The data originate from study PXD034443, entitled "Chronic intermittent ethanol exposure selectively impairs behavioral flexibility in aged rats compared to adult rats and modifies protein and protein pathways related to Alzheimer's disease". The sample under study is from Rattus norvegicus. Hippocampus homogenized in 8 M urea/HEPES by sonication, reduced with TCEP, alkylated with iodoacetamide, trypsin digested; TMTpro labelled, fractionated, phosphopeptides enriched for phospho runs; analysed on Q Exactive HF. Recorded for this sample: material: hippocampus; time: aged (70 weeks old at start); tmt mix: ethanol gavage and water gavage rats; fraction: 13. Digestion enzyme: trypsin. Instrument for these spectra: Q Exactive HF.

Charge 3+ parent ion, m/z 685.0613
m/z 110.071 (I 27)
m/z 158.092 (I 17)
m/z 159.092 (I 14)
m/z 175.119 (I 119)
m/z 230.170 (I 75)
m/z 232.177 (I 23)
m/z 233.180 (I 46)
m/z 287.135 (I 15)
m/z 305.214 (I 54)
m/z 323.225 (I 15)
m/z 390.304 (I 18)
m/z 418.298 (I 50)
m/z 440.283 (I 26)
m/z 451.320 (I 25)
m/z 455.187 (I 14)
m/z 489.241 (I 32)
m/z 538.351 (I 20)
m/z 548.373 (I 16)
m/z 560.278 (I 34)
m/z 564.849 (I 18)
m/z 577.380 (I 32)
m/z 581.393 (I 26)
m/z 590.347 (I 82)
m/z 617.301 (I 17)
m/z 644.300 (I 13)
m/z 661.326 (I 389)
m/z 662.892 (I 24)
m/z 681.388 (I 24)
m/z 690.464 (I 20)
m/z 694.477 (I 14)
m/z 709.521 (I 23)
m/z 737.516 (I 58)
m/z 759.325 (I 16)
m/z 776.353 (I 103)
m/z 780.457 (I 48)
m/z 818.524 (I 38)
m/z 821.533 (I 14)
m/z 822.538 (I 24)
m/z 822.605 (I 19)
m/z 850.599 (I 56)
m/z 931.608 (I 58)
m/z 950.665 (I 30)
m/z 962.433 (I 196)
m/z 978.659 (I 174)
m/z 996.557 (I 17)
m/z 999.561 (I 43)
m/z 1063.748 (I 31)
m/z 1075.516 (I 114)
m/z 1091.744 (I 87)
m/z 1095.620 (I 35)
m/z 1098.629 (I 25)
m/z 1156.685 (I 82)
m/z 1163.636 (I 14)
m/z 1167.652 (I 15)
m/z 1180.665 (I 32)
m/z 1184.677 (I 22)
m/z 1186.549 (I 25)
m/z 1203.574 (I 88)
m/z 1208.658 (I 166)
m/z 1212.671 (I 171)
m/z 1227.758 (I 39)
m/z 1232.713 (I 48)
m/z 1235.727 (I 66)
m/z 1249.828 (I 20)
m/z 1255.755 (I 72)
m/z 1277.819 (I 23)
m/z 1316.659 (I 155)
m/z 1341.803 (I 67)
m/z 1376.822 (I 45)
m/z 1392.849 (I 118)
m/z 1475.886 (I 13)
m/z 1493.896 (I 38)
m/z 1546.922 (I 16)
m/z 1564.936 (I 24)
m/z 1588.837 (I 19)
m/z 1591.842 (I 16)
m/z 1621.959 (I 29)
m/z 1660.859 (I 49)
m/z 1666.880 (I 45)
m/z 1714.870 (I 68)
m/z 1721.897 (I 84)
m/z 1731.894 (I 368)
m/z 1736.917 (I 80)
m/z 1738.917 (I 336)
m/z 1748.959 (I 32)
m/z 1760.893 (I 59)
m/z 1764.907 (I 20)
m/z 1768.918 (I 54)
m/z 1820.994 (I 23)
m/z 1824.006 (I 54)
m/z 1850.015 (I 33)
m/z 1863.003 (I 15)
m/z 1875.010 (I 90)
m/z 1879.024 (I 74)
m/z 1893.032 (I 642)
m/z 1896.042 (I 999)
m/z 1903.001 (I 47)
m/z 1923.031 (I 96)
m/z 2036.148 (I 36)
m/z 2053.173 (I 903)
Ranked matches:
- (tmtpro)-K(tmtpro)LQIWDTAGQER | 0.55
- (tmtpro)-K(tmtpro)IQLWDTAGQER | 0.30
- (tmtpro)-K(tmtpro)LQLWDTAGQER | 0.15
Annotated peaks (best match): 158.09 -> y1-17 | 159.09 -> imm W | 175.12 -> y1 | 287.14 -> y2-17 | 305.21 -> cleaved tag | 489.24 -> y4 | 560.28 -> y5 | 644.30 -> y6-17 | 661.33 -> y6 | 709.52 -> a1 | 737.52 -> b1 | 759.33 -> y7-17 | 776.35 -> y7 | 822.61 -> a2 | 850.60 -> b2 | 950.67 -> a3 | 962.43 -> y8 | 978.66 -> b3 | 1063.75 -> a4 | 1075.52 -> y9 | 1091.74 -> b4 | 1186.55 -> y10-17 | 1203.57 -> y10 | 1249.83 -> a5 | 1277.82 -> b5 | 1316.66 -> y11 | 1392.85 -> b6 | 1475.89 -> b7-18 | 1493.90 -> b7 | 1546.92 -> b8-18 | 1564.94 -> b8 | 1621.96 -> b9 | 2053.17 -> precursor